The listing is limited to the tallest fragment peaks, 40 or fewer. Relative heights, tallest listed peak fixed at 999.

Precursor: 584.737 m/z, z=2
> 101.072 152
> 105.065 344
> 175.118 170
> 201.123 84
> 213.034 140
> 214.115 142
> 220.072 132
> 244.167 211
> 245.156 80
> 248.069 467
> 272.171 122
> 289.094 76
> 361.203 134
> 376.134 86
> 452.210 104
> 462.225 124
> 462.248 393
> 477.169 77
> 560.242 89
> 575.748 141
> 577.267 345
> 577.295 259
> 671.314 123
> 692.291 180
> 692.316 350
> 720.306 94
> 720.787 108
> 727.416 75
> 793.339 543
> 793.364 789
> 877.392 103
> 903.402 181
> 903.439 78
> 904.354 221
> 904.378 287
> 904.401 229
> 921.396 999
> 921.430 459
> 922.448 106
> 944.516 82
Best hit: SC[Carbamidomethyl]QTDDTWR [99%]
PTMs: carbamidomethylation on C2 | Theoretical neutral mass: 1167.4615 Da | Bonds covered: 7 of 8 | Observed mass: 1167.459 Da | Order not shown by the fragments: S1-C2
Fragment assignments: 101.072 [Imm-Q], 175.118 [y1], 220.072 [a2], 248.069 [b2], 289.094 [internal C[Carbamidomethyl]Q], 361.203 [y2], 376.134 [b3], 452.210 [y7-18(2+)], 462.248 [y3], 477.169 [b4], 560.242 [y4-17], 577.267 [y4], 692.291 [y5], 793.339 [y6], 903.402 [y7-18], 904.378 [y7-17], 921.396 [y7]

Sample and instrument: The biological source of the sample is Homo sapiens. Experimental condition: material: induced pluripotent stem cells; strain: 32R1-P32. Digestion enzyme: trypsin. Recorded on TripleTOF 5600.